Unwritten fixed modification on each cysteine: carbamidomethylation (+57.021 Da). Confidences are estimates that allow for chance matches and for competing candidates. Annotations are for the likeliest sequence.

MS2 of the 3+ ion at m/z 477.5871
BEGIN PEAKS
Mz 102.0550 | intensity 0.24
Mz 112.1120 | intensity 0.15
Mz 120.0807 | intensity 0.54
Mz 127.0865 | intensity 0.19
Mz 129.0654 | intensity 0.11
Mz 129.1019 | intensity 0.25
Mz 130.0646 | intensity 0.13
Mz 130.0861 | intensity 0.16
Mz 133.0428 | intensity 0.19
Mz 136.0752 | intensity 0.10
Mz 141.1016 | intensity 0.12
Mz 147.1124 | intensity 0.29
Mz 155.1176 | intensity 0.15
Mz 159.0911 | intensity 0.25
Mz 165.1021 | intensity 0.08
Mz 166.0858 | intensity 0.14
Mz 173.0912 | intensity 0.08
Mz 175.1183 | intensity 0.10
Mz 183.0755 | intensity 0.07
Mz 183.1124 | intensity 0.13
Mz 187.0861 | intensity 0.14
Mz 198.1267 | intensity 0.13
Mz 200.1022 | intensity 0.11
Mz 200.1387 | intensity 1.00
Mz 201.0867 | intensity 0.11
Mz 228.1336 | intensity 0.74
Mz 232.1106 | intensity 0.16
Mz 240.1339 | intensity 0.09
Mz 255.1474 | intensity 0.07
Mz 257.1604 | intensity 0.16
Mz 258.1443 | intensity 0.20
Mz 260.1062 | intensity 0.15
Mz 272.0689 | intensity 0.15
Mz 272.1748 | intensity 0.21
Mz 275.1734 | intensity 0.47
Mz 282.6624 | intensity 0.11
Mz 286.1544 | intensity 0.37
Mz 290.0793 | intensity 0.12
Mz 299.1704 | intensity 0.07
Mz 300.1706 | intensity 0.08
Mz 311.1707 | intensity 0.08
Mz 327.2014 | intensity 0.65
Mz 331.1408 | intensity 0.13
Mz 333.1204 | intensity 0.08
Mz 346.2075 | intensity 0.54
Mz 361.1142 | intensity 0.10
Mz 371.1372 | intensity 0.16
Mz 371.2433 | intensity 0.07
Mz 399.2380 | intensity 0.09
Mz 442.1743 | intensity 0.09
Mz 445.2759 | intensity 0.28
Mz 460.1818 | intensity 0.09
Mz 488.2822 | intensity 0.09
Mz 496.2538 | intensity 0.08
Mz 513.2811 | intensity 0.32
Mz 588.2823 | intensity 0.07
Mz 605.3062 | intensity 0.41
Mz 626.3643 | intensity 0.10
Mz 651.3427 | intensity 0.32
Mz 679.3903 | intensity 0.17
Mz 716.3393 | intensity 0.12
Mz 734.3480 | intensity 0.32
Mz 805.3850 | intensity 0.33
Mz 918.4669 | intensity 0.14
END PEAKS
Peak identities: 102.0550: imm. E | 129.1019: y1-H2O | 130.0861: y1-NH3 | 133.0428: imm. C(cam) | 147.1124: y1 | 159.0911: imm. W | 173.0912: internal AE-CO | 183.0755: internal AE-H2O | 200.1022: internal AQ | 200.1387: a2 | 201.0867: internal AE | 228.1336: b2 | 232.1106: internal CV-CO | 257.1604: y2-H2O | 258.1443: y2-NH3 | 260.1062: internal CV | 272.0689: internal EC-H2O | 272.1748: internal WI-CO | 275.1734: y2 | 286.1544: internal VW | 290.0793: internal EC | 299.1704: internal VAQ | 300.1706: internal WI | 327.2014: b3 | 331.1408: internal CVA | 346.2075: y3 | 361.1142: internal AEC | 399.2380: internal IVW | 445.2759: y4 | 460.1818: internal AECV | 496.2538: b4-NH3 | 513.2811: b4 | 588.2823: y5-NH3 | 605.3062: y5 | 626.3643: b5 | 679.3903: b6-H2O | 716.3393: y6-H2O | 734.3480: y6 | 805.3850: y7 | 918.4669: y8
Matches:
#1 NIVWIAECVAQK | 0.99
Calculated monoisotopic mass: 1429.7388 Da
Mass error: +0.5 ppm
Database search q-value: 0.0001
Measured neutral mass: 1429.739 Da
Order taken from the database: N1-I2

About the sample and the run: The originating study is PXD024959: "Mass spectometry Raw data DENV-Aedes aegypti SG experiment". Species in the dataset: Aedes aegypti and Dengue virus. DENV2 virions grown in C6/36 cells, sucrose-gradient purified, incubated 1 h at 30 °C with or without salivary gland extract, re-purified, heat inactivated, precipitated, trypsin digested; LC-MS/MS on Orbitrap; Mascot/Scaffold search. Digestion protease: trypsin.